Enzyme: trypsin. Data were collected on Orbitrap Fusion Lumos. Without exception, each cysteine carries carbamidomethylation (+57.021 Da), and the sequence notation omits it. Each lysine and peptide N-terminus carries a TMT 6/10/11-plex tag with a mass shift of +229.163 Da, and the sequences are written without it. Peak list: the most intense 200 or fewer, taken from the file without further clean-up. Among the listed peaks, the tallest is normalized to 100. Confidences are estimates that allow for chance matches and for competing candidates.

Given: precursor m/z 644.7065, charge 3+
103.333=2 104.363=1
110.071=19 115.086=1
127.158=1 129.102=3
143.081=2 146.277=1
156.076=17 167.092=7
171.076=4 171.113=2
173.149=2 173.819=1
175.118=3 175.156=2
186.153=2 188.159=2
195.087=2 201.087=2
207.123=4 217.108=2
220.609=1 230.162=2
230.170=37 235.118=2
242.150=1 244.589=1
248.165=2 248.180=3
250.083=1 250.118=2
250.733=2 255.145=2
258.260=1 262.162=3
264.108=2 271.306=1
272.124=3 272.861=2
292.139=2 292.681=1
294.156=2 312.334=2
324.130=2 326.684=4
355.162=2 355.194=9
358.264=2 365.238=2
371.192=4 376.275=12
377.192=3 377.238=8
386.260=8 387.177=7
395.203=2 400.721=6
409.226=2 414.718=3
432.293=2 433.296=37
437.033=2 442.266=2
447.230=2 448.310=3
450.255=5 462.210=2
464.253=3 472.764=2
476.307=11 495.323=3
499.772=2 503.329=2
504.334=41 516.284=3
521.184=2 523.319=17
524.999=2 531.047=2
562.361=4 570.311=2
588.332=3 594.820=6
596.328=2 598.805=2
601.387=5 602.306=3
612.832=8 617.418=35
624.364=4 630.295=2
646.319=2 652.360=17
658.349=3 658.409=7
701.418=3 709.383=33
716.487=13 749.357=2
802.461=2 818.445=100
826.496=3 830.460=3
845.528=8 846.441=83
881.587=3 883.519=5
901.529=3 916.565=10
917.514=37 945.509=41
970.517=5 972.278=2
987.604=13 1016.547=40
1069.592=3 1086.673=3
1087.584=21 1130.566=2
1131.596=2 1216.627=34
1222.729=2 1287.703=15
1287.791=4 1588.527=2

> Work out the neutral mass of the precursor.
The m/z less the proton mass (1.00728), all multiplied by 3, is 1931.098 Da.

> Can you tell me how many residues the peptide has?
15 amino acid residues.

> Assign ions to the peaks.
110.07 H immonium, 115.09 AA-CO internal, 143.08 AA internal, 167.09 GH-CO internal, 171.11 VA internal, 195.09 GH internal, 201.09 AE internal, 230.17 cleaved tag, 242.15 VAA internal, 262.16 b3^2, 272.12 AAE internal, 294.16 GHV internal, 324.13 HEG internal, 326.68 b4^2, 355.19 b5^2, 358.26 a2, 371.19 VAAE internal, 376.28 y1, 386.26 b2, 414.72 b6-H2O^2, 433.30 y2, 464.25 b7-H2O^2, 495.32 a3, 499.77 b8-H2O^2, 504.33 y3, 523.32 b3, 617.42 y4, 624.36 a4, 652.36 b4, 658.35 b11^2, 709.38 b5, 716.49 y5, 818.45 a6, 845.53 y6, 846.44 b6, 916.57 y7, 917.51 a7, 945.51 b7, 987.60 y8, 1016.55 b8, 1086.67 y9, 1087.58 b9, 1216.63 b10

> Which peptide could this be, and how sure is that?
GVHEGHVAAEVIAGK
Certainty: near certain, 99%

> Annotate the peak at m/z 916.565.
At m/z 916.565: y7, corresponding to the last 7 residues (AEVIAGK), charge 1+.

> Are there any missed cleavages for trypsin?
No, none.